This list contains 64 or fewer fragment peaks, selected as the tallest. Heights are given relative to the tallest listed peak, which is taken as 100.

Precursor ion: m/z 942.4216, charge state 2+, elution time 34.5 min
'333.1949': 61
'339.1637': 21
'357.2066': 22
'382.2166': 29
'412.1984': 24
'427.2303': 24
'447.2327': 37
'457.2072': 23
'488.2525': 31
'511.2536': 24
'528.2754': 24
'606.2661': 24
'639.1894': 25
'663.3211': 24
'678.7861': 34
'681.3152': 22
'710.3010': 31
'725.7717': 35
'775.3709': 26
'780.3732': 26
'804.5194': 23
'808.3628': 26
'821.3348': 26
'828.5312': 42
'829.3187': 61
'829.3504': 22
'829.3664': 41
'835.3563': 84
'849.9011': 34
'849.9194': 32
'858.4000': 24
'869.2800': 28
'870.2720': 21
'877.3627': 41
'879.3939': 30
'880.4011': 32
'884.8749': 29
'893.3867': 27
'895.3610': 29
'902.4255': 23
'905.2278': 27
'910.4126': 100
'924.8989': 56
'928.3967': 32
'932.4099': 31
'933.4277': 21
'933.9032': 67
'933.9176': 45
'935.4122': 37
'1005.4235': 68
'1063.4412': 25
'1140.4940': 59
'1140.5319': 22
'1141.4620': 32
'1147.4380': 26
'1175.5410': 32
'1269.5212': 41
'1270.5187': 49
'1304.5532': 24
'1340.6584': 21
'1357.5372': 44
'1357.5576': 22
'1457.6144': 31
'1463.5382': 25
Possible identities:
- VQQATSENM[Oxidation]GLM[Oxidation]DNWK: very high, 99%
Chemical formula: C77H122N22O29S2
Theoretical neutral mass: 1882.8189 Da
Intensity explained: 32%
Taxon: Homo sapiens
Neutral mass: 1882.829 Da
Order not fixed by the main ion series: V1-A4, G10-L11, M12-D13, W15-K16
Matched peaks:
333.1949	y2
447.2327	y3
879.3939	y7
1140.4940	y9
1269.5212	y10
678.7861	y11++
1457.6144	y12
427.2303	b4
528.2754	b5
858.4000	b8
1005.4235	b9
1175.5410	b11
339.1637	b3-NH3
511.2536	b5-NH3
1304.5532	b12-H2O
933.4277	precursor-H2O++
933.9032	precursor-NH3++
880.4011	y7 isotope
1270.5187	y10 isotope

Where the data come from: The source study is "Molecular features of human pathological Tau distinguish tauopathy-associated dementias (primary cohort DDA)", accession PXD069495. The sample was prepared from Homo sapiens. The sample: material: cerebral cortex; clinical group: Alzheimer disease; extract: sarkosyl-insoluble fraction. Protease: trypsin. The instrument used was timsTOF Pro.